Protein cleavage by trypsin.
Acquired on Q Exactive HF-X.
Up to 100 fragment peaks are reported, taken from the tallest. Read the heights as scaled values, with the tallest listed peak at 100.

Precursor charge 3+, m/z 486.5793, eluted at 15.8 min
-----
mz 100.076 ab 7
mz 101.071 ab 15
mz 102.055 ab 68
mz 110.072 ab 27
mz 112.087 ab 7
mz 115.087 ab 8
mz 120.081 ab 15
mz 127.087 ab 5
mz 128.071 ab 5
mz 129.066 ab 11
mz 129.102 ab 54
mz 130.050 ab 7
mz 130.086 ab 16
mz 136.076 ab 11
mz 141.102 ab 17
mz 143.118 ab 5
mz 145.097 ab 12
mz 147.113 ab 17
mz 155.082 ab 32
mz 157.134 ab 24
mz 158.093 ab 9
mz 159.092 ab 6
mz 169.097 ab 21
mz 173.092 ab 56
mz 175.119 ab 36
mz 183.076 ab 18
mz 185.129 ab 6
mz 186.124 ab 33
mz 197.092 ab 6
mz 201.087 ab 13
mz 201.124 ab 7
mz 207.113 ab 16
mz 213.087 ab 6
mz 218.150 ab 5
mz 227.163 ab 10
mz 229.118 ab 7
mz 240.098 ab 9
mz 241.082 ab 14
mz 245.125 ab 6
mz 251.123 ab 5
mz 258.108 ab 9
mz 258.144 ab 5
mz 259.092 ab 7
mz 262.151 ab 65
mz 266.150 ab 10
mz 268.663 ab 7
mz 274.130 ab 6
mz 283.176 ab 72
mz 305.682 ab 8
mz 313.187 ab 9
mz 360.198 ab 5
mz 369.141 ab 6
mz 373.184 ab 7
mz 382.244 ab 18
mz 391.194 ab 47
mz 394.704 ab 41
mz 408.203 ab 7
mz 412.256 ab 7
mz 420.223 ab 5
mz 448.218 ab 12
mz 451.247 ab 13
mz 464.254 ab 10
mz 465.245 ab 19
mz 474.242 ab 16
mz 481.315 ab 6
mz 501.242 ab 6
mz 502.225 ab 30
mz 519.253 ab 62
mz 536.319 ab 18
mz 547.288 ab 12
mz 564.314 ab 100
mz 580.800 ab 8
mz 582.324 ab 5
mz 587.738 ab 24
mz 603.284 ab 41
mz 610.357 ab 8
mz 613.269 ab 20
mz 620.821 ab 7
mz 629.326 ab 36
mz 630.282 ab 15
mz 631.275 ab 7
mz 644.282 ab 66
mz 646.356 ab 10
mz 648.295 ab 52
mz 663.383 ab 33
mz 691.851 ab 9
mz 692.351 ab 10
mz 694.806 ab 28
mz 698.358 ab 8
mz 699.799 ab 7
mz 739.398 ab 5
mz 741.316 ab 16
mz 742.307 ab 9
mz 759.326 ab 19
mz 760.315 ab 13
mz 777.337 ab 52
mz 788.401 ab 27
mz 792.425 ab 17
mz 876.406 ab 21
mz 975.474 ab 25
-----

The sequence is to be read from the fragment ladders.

The neutral mass calculated from the precursor m/z 486.5793 and charge 3+ is 1456.716 Da.

For the y series, read from the C-terminus and start from water plus a proton (19.018):
y1 175.119: +156.101 = R
y2 262.151: +87.032 = S
y3 391.194: +129.043 = E
y4 519.253: +128.059 = Q
y5 648.295: +129.042 = E
y6 777.337: +129.042 = E
y7 876.406: +99.069 = V
y8 975.474: +99.068 = V
Last y -> MH+ (whole peptide): 482.25 = an unresolved gap

b ladder, starting at 1.007 for a proton, read from the N-terminus:
b2 201.087: +200.080 = a gap, perhaps A + E
b? 582.324: +381.237 = an unresolved gap

Joining the ladders at b 201.087 and y 975.474: 282.17 = an unresolved gap

From these steps alone: [gap 200.080][gap 282.17]VVEEQESR.

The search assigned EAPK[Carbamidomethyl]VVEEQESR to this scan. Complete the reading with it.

The gap of 200.080 is EA, calculated 200.080.
The gap of 282.17 is PK[Carbamidomethyl], calculated 282.169.
Whole peptide: calculated 1456.716 Da, measured 1456.716.

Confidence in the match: 0.90
Assignments: y(1) = 175.119 | y(2) = 262.151 | y(3) = 391.194 | y(4) = 519.253 | y(5) = 648.295 | y(6) = 777.337 | y(7) = 876.406 | y(8) = 975.474 | y(9)++ = 580.800 | y(10)++ = 629.326 | b(2) = 201.087 | b(5) = 582.324 | y(1)-NH3 = 158.093 | y(2)-NH3 = 245.125 | y(3)-H2O = 373.184 | y(4)-H2O = 501.242 | y(4)-NH3 = 502.225 | y(4)-H2O++ = 251.123 | y(5)-H2O = 630.282 | y(6)-H2O = 759.326 | y(6)-NH3 = 760.315 | b(2)-H2O = 183.076 | b(4)-H2O = 465.245 | b(5)-H2O = 564.314 | b(6)-H2O = 663.383 | b(7)-H2O = 792.425 | a(1) = 102.055 | a(2) = 173.092 | internal AP-CO = 141.102 | internal AP = 169.097 | internal VE-CO = 201.124 | internal VE = 229.118 | internal EQ-H2O = 240.098 | internal EE-H2O = 241.082 | internal EQ = 258.108 | internal EE = 259.092 | internal PK[Carbamidomethyl] = 283.176 | internal PK[Carbamidomethyl]V = 382.244 | internal PK[Carbamidomethyl]VV = 481.315 | internal PK[Carbamidomethyl]VVE = 610.357 | internal PK[Carbamidomethyl]VVEE = 739.398 | imm(Q) = 101.071 | imm(R-NH3) = 112.087